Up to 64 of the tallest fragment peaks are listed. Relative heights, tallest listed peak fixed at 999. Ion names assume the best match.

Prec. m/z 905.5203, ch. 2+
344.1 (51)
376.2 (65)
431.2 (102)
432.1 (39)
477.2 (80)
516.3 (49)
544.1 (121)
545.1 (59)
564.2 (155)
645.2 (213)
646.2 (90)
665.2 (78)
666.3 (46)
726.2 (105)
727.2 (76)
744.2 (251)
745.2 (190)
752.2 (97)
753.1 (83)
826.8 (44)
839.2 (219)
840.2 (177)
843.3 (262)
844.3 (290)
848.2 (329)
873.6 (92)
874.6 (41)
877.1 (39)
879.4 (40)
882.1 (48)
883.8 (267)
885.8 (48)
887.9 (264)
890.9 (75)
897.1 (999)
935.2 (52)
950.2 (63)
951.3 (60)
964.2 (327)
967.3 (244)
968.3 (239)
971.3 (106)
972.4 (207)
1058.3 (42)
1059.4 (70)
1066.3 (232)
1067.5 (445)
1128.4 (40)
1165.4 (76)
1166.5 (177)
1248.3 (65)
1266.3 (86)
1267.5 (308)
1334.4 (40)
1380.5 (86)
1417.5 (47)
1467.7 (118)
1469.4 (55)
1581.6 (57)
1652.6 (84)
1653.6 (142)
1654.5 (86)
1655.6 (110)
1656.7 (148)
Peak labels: y1 (376.2); y2 (477.2); y3 (564.2); y4 (665.2); y5 (752.2); y6 (839.2); y7 (967.3); y8 (1066.3); y9 (1165.4); y10 (1266.3); b1 (344.1); b2 (431.2); b3 (544.1); b4 (645.2); b5 (744.2); b6 (843.3); b7 (971.3); b8 (1058.3); y7-NH3 (950.2); b5-H2O (726.2); b9-NH3 (1128.4); b12-NH3 (1417.5); a3 (516.3); precursor-NH3++ (897.1); b2 isotope (432.1); b3 isotope (545.1); b4 isotope (646.2)
Possible peptides:
1. [+229.1629]-NSLTVVQSSTSTK[+229.1629]	near certain
Mods: a TMT 6/10/11-plex tag on the N-terminus and a TMT 6/10/11-plex tag on K13
Calculated monoisotopic mass: 1809.0249 Da
Backbone bonds with an ion: 12 of 12
Protein: MKIAA0044 protein (Ppp2r5c, Q6ZQK4)
Residues: 54-66
Species: Mus musculus
Precursor neutral mass: 1809.026 Da

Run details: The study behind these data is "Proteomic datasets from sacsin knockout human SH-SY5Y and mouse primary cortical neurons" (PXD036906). Origin (species): Mus musculus. The peptides result from digestion with trypsin. The technique used to fragment the peptides was CID. Low-resolution MS/MS; allow 0.5 m/z on fragment masses.